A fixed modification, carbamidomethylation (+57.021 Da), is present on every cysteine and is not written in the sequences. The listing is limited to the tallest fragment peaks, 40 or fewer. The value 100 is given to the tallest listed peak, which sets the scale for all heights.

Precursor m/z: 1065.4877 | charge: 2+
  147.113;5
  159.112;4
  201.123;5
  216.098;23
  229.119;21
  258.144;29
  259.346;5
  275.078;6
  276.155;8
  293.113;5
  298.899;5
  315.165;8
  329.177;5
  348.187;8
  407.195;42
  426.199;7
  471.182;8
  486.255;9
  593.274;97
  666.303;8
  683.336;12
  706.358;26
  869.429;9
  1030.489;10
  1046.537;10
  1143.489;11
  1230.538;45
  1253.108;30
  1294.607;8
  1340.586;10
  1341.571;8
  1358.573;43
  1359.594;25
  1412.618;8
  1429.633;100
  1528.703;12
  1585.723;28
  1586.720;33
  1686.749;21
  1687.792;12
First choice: LDSQTGVAQSNCYIWMEK
Probability: 99%
Also possible: -
Chemical formula: C91H140N24O31S2
Cleavages seen: 14 of 17
Measured neutral mass: 2128.961 Da
Order not shown by the fragments: L1-D2, S3-Q4, N11-C12
Fragment matches: 147.113 [y1], 201.123 [a2], 216.098 [internal-SQ], 229.119 [b2], 258.144 [y2-H2O], 275.078 [internal-NC], 276.155 [y2], 407.195 [y3], 426.199 [b4-H2O], 593.274 [y4], 683.336 [b7-H2O], 706.358 [y5], 869.429 [y6], 1143.489 [y8], 1230.538 [y9], 1340.586 [y10-H2O], 1341.571 [y10-NH3], 1358.573 [y10], 1412.618 [y11-NH3], 1429.633 [y11], 1528.703 [y12], 1585.723 [y13], 1586.720 [y13 isotope], 1686.749 [y14]

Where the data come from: The sample comes from Homo sapiens. Conditions of this sample: material: peripheral blood mononuclear cell nuclear extract; treatment: none (nuclear proteome); extract: nuclear extract, FASP digest; method: label-free, SAX fractionation; fraction: SAX pH 4. Fragment ions were generated by HCD.